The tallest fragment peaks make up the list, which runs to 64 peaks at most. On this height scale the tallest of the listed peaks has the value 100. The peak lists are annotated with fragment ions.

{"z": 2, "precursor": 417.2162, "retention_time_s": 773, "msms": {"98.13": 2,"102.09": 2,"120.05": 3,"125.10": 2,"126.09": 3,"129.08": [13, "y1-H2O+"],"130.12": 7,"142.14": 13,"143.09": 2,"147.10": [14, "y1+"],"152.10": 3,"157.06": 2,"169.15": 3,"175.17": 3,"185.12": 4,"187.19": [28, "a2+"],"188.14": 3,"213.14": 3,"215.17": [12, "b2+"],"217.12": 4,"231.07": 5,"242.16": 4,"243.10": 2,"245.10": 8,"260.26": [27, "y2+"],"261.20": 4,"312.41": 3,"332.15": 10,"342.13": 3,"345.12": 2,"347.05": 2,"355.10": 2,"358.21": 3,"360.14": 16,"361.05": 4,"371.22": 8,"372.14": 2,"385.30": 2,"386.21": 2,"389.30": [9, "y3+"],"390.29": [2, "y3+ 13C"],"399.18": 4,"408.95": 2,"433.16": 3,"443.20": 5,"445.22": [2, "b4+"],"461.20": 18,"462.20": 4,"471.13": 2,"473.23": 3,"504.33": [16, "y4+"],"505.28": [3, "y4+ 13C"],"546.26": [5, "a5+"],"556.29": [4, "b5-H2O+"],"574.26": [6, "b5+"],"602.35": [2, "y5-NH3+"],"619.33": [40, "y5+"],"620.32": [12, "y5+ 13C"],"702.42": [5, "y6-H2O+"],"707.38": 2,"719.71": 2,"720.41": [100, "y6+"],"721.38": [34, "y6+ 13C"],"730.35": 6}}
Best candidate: ITDDELK
Certainty: firm, 99%
Elemental formula: C35H60N8O15
Error: +0.0 ppm
Bond coverage: 6 of 6
Protein match: Transcriptional regulator, GntR family (Ccel_0023, B8I3T4)
Residues: 108-114
Observed mass: 832.418 Da

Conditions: Conditions of this sample: organism: Ruminiclostridium cellulolyticum + Desulfovibrio vulgaris + Methanospirillum hungatei + Methanosaeta concilii; strain: H10 + Hildenborough + JF-1 + GP6; material: cells (quad-culture cell pellet); medium: modified VM medium with 10 g/L cellulose. Digestion enzyme: trypsin. Recorded with HCD fragmentation (instrument: LTQ Orbitrap Elite). Fragment masses are of low resolution, good to about 0.5 m/z.